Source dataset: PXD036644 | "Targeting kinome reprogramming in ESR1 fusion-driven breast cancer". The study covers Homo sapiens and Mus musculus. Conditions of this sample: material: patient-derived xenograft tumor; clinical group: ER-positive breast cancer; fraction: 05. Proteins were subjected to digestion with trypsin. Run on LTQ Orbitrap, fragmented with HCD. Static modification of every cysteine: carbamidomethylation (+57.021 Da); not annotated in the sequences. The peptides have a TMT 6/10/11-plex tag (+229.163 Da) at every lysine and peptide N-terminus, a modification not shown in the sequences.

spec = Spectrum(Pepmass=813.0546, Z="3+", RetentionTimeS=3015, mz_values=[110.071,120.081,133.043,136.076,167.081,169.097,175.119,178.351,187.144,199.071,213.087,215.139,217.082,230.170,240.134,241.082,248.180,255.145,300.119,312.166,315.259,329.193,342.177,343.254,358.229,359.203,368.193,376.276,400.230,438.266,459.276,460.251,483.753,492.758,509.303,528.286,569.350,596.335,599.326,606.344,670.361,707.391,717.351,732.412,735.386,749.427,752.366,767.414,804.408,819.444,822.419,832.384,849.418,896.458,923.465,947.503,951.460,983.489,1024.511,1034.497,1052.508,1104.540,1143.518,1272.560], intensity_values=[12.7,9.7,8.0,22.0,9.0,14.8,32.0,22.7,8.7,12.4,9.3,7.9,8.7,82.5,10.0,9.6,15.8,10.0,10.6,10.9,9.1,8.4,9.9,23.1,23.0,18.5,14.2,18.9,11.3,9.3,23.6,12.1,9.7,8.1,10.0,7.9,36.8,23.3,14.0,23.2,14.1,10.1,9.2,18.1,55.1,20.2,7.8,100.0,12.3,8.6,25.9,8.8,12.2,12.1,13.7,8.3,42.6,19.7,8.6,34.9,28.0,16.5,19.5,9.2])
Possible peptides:
#1 QTFESETLECSEPAAQAGPR [0.99]
PTMs: only the fixed ones
Elemental formula: C99[13C]4H162N27[15N]O38S
Theoretical neutral mass: 2436.1430 Da
Error: -0.4 ppm
Explained intensity: 65%
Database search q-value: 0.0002
Protein match: Dedicator of cytokinesis protein 8 (DOCK8, Q8NF50)
Protein positions: 161-180
Species: Homo sapiens
Order not shown by the fragments: G18-P19
Labelled peaks:
m/z 120.08: Imm-F
m/z 133.04: Imm-C(cam)
m/z 169.10: internal PA
m/z 175.12: y1
m/z 187.14: internal TL-28
m/z 199.07: internal ES-18
m/z 215.14: internal TL
m/z 217.08: internal ES
m/z 230.17: tag ion
m/z 240.13: internal PAA
m/z 255.15: y2-17
m/z 312.17: y3-17
m/z 329.19: y3
m/z 342.18: internal AAQA
m/z 358.23: b1
m/z 368.19: internal PAAQ
m/z 400.23: y4
m/z 459.28: b2
m/z 528.29: y5
m/z 599.33: y6
m/z 606.34: b3
m/z 670.36: y7
m/z 707.39: a4
m/z 735.39: b4
m/z 767.41: y8
m/z 804.41: b5-18
m/z 822.42: b5
m/z 896.46: y9
m/z 923.47: a6
m/z 951.46: b6
m/z 983.49: y10
m/z 1024.51: a7
m/z 1034.50: b7-18
m/z 1052.51: b7
m/z 1143.52: y11
m/z 1272.56: y12